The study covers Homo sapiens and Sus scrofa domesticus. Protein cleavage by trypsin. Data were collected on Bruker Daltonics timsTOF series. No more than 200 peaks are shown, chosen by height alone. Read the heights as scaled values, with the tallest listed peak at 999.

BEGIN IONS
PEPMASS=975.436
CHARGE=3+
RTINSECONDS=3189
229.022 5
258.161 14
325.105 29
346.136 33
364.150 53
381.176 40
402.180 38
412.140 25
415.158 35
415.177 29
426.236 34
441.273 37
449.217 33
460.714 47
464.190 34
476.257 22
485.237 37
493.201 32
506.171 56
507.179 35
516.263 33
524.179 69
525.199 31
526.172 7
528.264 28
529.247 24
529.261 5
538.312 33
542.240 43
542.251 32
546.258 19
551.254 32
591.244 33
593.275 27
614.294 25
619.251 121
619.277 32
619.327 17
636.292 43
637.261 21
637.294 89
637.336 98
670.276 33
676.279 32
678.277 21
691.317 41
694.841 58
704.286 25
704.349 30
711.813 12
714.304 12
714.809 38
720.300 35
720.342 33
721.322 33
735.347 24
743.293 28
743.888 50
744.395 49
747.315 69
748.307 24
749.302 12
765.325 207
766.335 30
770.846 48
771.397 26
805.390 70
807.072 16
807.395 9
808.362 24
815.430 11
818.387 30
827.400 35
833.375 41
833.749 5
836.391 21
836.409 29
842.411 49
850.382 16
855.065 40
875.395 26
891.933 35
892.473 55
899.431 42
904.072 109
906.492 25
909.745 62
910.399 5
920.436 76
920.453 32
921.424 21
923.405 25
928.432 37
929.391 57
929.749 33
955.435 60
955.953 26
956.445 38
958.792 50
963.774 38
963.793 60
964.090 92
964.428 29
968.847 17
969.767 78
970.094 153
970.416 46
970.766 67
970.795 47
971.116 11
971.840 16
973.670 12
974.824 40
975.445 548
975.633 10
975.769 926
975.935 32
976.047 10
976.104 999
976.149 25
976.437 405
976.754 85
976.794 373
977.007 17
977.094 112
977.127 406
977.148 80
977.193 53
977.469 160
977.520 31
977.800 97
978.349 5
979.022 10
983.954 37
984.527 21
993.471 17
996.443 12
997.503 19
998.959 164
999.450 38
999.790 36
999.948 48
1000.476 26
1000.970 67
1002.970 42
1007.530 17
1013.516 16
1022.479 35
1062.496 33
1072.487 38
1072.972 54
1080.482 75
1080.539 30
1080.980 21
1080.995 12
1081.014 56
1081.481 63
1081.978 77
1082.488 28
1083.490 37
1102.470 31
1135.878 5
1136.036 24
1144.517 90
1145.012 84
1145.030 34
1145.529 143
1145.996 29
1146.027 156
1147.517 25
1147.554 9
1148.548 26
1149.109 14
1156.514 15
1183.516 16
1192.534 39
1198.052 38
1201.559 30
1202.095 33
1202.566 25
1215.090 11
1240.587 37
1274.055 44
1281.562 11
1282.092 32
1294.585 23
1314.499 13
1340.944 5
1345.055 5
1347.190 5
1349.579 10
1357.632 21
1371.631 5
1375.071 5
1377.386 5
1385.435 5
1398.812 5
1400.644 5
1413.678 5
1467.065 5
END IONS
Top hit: EAYC[Carbamidomethyl]LQYSNNLQEDIYSETSGHFR
Estimated confidence: 0.90
Modifications: carbamidomethylation on C4
Formula: C126H182N34O45S
Protein match: Annexin A10 (ANXA10, Q9UJ72)
Residues the ladder does not order: E1-Y3, N9-I15, T19-S20, G21-R24
Matched peaks: y4 at 516.263, y6 +TS at 704.349, y7 +E at 833.375, y8 +S at 920.436, y8^2+ at 460.714, y9 +Y at 1083.490, y9^2+ at 542.251, y16^2+ at 955.435, y17^2+ +S at 998.959, y18^2+ +Y at 1080.482, y19^2+ +Q at 1144.517, b3 +EAY at 364.150, b4 +C[Carbamidomethyl] at 524.179, b5 +L at 637.261, b6 +Q at 765.325, y11-NH3 at 1294.585, y12-H2O^2+ at 711.813, y20-NH3^2+ at 1192.534, b3-H2O at 346.136, b4-H2O at 506.171, b5-H2O at 619.251, b6-H2O at 747.315, b6-NH3 at 748.307, precursor-NH3^3+ at 969.767, int. C[Carbamidomethyl]LQ at 402.180, int. NLQE at 485.237, int. QYSN at 493.201, b4-H2O 13C at 507.179, b6 13C at 766.335, precursor-NH3^3+ 13C at 970.094, y18^2+ 13C at 1080.980, y19^2+ 13C at 1145.012